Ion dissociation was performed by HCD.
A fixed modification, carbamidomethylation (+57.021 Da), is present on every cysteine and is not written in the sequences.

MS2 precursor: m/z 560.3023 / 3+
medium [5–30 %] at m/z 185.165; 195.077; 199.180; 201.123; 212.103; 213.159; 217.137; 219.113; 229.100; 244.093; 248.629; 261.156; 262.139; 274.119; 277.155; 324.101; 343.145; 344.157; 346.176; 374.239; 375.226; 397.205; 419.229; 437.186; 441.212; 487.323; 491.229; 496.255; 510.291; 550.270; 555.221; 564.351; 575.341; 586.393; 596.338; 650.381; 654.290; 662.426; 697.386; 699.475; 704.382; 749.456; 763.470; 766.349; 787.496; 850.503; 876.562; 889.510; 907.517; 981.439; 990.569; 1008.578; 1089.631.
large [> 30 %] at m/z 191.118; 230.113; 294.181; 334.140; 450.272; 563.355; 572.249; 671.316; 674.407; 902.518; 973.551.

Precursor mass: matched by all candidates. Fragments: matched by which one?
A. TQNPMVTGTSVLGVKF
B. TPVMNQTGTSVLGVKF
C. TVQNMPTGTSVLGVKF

Candidate A: TQNPMVTGTSVLGVKF.

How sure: 99%
Interpreted peaks: 185.165 is int(VL-28) | 201.123 is int(VT) | 212.103 is b2-18 | 213.159 is int(VL) | 229.100 is int(PM) | 230.113 is b2 | 277.155 is y2-17 | 294.181 is y2 | 343.145 is int(NPM) | 344.157 is b3 | 441.212 is b4 | 450.272 is y4 | 555.221 is b5-17 | 563.355 is y5 | 572.249 is b5 | 654.290 is b6-17 | 662.426 is y6 | 671.316 is b6 | 749.456 is y7 | 850.503 is y8 | 889.510 is y9-18 | 907.517 is y9 | 990.569 is y10-18 | 1008.578 is y10 | 1089.631 is y11-18